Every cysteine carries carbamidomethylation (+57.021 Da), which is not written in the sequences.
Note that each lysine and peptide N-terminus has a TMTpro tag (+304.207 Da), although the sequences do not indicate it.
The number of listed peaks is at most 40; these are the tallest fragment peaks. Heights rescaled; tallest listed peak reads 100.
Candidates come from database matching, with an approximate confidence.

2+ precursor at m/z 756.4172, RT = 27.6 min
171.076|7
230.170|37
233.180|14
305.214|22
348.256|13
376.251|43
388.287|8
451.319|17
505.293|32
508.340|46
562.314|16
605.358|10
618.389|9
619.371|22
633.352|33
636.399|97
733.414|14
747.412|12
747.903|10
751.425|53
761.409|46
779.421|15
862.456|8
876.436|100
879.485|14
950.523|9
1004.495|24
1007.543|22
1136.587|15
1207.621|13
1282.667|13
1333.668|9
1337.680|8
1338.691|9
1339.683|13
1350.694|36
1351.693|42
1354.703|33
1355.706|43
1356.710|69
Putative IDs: {"AEGAQN[Deamidated]QGK": "99%"}
PTMs: deamidation on N6
Mass error: -2.5 ppm
Matched intensity: 65%
Cleavages seen: 8 of 8
Source protein: Ribosome-binding protein 1 (RRBP1, Q9P2E9)
Residues the ladder does not order: none
Fragment assignments: intact tag at 305.214; a1+ at 348.256; b1+ at 376.251; y1+ at 451.319; b2+ at 505.293; y2+ at 508.340; b3+ at 562.314; a4+ at 605.358; y3-H2O+ at 618.389; y3-NH3+ at 619.371; b4+ at 633.352; y3+ at 636.399; y4-H2O+ at 733.414; prec-H2O++ at 747.412; prec-NH3++ at 747.903; y4+ at 751.425; b5+ at 761.409; y5-NH3+ at 862.456; b6+ at 876.436; y5+ at 879.485; y6+ at 950.523; b7+ at 1004.495; y7+ at 1007.543; y8+ at 1136.587

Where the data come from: Derived from Homo sapiens. The protease used was trypsin. Mass spectrometer Orbitrap Exploris 480, fragmentation HCD.